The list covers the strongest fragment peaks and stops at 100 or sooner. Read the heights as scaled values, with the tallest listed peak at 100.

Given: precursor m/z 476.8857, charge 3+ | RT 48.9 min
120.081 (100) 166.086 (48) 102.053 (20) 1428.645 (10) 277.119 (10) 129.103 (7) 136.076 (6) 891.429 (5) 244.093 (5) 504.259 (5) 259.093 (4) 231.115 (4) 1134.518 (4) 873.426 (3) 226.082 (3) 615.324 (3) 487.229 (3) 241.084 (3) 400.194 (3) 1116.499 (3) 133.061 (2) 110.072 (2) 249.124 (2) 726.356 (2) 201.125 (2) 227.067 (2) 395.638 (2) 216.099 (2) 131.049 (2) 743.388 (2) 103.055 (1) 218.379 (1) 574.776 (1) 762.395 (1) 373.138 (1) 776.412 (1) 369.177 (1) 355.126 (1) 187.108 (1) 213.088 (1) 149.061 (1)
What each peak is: 120.081 imm F, 166.086 y1, 216.099 a2, 226.082 b2-H2O, 227.067 b2-NH3, 241.084 EE-H2O internal, 244.093 b2, 259.093 EE internal, 277.119 y2-H2O, 355.126 ENE-H2O internal, 373.138 ENE internal, 400.194 b3, 487.229 b4, 615.324 b5, 762.395 b6, 873.426 b7-H2O, 891.429 b7, 1116.499 b9-H2O, 1134.518 b9, 1428.645 parent
Best candidate: DQRSKFENEEF, probability 99%
Mods: none; Calculated mass: 1427.6317 Da; Matched intensity: 76%; Bonds covered: 8 of 10; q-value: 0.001; Organism: Homo sapiens; Precursor neutral mass: 1427.635 Da

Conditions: Material from Homo sapiens was analysed. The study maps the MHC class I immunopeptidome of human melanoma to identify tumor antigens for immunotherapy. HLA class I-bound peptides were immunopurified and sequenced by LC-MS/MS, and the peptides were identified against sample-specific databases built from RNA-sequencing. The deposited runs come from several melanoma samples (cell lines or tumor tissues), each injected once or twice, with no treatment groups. Sample conditions: extract: MHC class I immunoprecipitated peptides. These are peptides measured without any protease digest. Instrument = orbitrap.